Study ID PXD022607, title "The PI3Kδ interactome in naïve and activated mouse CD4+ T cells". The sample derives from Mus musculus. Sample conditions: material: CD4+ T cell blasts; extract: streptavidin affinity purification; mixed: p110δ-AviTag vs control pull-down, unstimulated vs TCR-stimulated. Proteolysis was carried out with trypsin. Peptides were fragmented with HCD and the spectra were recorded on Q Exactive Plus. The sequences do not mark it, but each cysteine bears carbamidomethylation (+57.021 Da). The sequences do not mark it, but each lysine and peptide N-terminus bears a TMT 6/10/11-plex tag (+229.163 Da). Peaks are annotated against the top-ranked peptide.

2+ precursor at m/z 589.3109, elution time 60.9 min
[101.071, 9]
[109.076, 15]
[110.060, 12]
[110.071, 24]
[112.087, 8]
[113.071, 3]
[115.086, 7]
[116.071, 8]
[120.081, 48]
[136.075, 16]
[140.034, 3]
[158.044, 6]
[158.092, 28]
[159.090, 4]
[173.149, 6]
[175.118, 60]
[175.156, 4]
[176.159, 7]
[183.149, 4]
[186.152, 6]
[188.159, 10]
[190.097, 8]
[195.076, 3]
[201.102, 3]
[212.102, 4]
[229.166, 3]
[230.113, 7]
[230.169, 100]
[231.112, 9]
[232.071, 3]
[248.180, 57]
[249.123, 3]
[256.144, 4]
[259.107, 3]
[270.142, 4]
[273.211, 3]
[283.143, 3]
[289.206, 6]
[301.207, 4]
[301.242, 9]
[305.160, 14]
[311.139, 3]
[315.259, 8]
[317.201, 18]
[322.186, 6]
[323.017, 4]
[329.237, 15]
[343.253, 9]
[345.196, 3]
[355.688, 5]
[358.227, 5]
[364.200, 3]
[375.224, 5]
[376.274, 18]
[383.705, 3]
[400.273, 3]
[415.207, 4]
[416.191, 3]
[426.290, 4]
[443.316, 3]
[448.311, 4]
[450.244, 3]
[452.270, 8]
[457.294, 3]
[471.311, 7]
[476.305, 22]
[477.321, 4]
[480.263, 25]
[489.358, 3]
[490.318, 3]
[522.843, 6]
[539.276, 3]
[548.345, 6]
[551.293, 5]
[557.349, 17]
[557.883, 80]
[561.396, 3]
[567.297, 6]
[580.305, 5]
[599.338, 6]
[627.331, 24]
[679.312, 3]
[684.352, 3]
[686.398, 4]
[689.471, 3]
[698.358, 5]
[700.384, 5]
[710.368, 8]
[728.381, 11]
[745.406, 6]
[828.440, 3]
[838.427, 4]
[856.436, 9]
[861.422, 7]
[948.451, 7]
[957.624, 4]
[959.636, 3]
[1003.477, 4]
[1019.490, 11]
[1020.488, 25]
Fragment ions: {"tag ion": 230.169, "y1": 175.118, "imm(F)": 120.081, "y1-NH3": 158.092, "b2": 480.263, "b3": 627.331, "b1": 317.201, "imm(Y)": 136.075, "y2-NH3": 305.160, "b4": 728.381, "b5": 856.436, "imm(Q)": 101.071, "b4-H2O": 710.368, "imm(R-NH3)": 112.087, "a2": 452.270, "y6": 861.422, "a3": 599.338, "a1": 289.206, "y2": 322.186, "y5": 698.358, "a4": 700.384, "p-H2O²⁺": 580.305, "y4": 551.293, "b5-H2O": 838.427, "y3": 450.244, "a5": 828.440}
Rank 1: SYFTQFR, probability 99%
Modified residues: only the fixed ones | Elemental formula: C53[13C]4H81N12[15N]O14 | Theoretical neutral mass: 1176.6130 Da | Mass error: -4.9 ppm | Intensity explained: 43% | Backbone bonds with an ion: 6 of 6 | From protein: PX domain-containing protein kinase-like protein (Pxk, Q8BX57) | Residues: 319-325 | Neutral mass: 1176.607 Da